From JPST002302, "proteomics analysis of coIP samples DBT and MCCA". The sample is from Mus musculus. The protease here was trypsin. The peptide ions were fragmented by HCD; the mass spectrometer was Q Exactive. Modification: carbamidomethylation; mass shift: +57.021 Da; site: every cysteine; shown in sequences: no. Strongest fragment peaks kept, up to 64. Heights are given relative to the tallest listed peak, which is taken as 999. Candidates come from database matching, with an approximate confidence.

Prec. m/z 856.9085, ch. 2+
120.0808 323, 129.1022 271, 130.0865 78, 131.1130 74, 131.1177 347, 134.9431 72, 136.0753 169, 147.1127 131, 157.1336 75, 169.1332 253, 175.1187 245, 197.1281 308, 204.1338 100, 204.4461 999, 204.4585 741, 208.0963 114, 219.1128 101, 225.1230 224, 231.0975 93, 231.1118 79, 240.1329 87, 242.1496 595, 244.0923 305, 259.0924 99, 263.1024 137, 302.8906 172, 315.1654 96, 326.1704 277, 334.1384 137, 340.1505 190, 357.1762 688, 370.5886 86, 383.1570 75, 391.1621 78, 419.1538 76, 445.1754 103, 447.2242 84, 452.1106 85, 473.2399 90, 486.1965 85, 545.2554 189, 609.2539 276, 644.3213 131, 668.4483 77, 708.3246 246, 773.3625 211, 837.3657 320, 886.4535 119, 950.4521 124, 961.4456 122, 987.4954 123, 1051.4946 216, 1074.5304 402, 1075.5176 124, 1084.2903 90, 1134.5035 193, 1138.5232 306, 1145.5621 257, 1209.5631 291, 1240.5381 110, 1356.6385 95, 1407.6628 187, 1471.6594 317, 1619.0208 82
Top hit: LQDFASTIEVM(ox)EEGK
Confidence in the match: confident
Modified residues: oxidation on M11
Matched intensity: 52%
Cleavages seen: 11 of 14
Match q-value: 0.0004
Protein: Myosin-11 (Myh11, O08638)
Precursor neutral mass: 1711.802 Da
Order taken from the database: L1-Q2, M11-E13
Interpreted peaks:
ion	m/z
b3	357.1762
b2	242.1496
y10-CH4SO	1074.5304
Imm-F	120.0808
y7	837.3657
y13	1471.6594
y10	1138.5232
y11	1209.5631
y5	609.2539
y1-H2O	129.1022
y11-CH4SO	1145.5621
y6	708.3246
b2-NH3	225.1230
y9	1051.4946
y7-CH4SO	773.3625
b3-NH3	340.1505
y5-CH4SO	545.2554
y13-CH4SO	1407.6628
internal DFA	334.1384
y6-CH4SO	644.3213
y1	147.1127
y8	950.4521
y9-CH4SO	987.4954
y8-CH4SO	886.4535
y2	204.1338
y3-H2O	315.1654
y12	1356.6385
internal QDF	391.1621
y1-NH3	130.0865